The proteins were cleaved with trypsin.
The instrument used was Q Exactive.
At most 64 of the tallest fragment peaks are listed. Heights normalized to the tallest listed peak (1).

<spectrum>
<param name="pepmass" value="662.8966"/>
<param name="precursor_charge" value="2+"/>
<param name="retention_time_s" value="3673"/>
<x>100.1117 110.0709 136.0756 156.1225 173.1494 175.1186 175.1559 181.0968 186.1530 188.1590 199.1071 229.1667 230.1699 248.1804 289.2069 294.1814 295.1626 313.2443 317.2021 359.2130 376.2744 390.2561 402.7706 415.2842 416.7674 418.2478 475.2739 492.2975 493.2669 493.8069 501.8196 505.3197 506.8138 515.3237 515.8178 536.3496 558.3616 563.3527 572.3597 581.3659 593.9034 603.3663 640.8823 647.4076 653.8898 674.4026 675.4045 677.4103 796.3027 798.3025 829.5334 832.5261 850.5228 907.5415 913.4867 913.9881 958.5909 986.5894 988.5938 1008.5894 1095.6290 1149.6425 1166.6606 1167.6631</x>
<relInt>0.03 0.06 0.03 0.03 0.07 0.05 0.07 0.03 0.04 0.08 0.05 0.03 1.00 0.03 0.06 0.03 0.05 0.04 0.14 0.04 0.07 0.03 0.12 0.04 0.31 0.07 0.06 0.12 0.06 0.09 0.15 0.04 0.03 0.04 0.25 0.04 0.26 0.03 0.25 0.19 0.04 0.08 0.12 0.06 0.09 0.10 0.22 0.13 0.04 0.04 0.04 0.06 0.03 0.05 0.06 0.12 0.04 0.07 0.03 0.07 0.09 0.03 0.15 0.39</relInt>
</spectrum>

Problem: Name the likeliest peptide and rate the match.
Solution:
1) (tmt)-STGK(tmt)PTLY, probability 99%

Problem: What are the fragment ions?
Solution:
- y2, 295.16
- y4, 493.27
- y5, 850.52
- y6, 907.54
- y7, 1008.59
- b1, 317.20
- b2, 418.25
- b3, 475.27
- b4, 832.53
- b4 2+, 416.77
- b6 2+, 515.82
- b7 2+, 572.36
- b6-H2O 2+, 506.81
- b7-H2O 2+, 563.35
- a1, 289.21
- a2, 390.26
- p-H2O 2+, 653.89
- immonium Y, 136.08
- whole tag, 230.17

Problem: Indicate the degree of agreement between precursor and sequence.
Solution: Against the calculated m/z of 662.8975, the error is -1.3 ppm.

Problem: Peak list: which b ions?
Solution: b1, b2, b3, b4, b6 and b7.

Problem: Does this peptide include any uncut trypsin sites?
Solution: No missed sites.